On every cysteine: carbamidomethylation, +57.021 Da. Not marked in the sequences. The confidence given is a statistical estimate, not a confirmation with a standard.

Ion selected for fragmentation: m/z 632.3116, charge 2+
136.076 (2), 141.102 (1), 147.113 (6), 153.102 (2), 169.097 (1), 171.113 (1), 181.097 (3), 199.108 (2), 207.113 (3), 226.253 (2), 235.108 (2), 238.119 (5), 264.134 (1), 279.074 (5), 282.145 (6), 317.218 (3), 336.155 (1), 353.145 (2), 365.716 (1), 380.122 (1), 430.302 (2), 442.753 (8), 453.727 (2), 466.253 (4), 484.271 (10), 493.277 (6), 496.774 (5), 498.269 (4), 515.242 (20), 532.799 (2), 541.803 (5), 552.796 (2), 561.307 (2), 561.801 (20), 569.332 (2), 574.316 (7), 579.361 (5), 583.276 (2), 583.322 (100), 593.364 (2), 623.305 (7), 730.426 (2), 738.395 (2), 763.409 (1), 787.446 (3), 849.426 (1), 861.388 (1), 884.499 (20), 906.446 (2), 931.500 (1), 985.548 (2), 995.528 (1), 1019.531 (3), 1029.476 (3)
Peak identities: 147.113 y1 +K, 317.218 y3 +GL, 430.302 y4 +L, 593.364 y5 +Y, 730.426 y6 +H, 365.716 y6²⁺, 787.446 y7 +G, 884.499 y8 +P, 442.753 y8²⁺, 985.548 y9 +T, 493.277 y9²⁺, 541.803 y10²⁺ +P, 279.074 b2 +T[Phospho]P, 380.122 b3 +T, 484.271 y9-H2O²⁺, 532.799 y10-H2O²⁺, 181.097 b2-H3PO4, 282.145 b3-H3PO4, 849.426 b8-H3PO4, 906.446 b9-H3PO4, 453.727 b9-H3PO4²⁺, 1019.531 b10-H3PO4, 583.322 p-H3PO4²⁺, 623.305 p-H2O²⁺, 171.113 LG internal, 199.108 PT internal, 136.076 immonium Y
ID: T[Phospho]PTPGHYLGLK
Posterior probability: 0.99
Modified residues: phosphorylation on T1 | Chemical formula: C55H87N14O18P | Precursor error: +2.1 ppm | Backbone bonds with an ion: 9 of 10 | Observed mass: 1262.609 Da | Order taken from the database: G9-L10

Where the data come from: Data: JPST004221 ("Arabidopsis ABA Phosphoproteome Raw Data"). The sample material stems from Arabidopsis thaliana. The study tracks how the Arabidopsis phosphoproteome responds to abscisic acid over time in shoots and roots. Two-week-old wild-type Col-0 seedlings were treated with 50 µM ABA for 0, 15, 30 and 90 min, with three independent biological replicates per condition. Experimental condition: strain: Col-0; genotype: wild type; material: root; treatment: abscisic acid (ABA); dose: 50 µM; time: 0 min; extract: phosphopeptide enrichment (HAMMOC). The peptides result from digestion with trypsin. Data were collected with HCD fragmentation on Q Exactive.